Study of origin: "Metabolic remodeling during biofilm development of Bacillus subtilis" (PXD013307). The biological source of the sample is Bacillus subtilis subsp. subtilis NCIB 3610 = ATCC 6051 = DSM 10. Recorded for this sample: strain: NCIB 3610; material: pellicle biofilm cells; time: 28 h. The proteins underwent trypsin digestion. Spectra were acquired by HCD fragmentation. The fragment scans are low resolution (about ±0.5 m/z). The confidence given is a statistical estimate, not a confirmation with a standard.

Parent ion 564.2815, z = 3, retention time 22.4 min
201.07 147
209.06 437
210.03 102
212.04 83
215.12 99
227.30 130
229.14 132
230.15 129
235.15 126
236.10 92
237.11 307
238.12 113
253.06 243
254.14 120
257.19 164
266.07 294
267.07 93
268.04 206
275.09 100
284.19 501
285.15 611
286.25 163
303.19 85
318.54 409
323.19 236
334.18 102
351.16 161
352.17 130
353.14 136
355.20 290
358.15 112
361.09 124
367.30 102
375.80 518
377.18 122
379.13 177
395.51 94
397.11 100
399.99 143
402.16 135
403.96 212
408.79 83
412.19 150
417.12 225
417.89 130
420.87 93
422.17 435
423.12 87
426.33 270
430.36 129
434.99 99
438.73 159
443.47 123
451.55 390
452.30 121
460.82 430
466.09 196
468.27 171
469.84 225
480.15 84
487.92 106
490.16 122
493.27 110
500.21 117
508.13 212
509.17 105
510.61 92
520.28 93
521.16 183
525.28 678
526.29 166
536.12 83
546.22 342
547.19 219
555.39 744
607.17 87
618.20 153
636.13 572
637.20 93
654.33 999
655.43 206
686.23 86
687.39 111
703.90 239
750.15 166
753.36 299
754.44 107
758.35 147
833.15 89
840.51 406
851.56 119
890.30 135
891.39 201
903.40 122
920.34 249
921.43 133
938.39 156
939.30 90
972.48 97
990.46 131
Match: FHHVNDTSVEGLAHK
Probability correct: 99%
Mods: none; Formula: C74H111N23O23; Error: +0.2 ppm; Matched intensity: 35%; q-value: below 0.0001; From protein: Carbamoyl phosphate synthase arginine-specific small chain (carA, P36838); Location: 298-312; Species: Bacillus subtilis; Observed mass: 1689.823 Da
Assignments:
  284.19 y2
  285.15 b2
  355.20 y3
  375.80 b6²⁺
  377.18 y7²⁺
  420.87 y8²⁺
  422.17 b3
  423.12 b3 M+1
  426.33 b7²⁺
  460.82 b8-H2O²⁺
  468.27 y4
  521.16 b4
  525.28 y5
  526.29 y5 M+1
  654.33 y6
  655.43 y6 M+1
  703.90 y13²⁺
  753.36 y7
  754.44 y7 M+1
  840.51 y8
  938.39 b8
  939.30 b8 M+1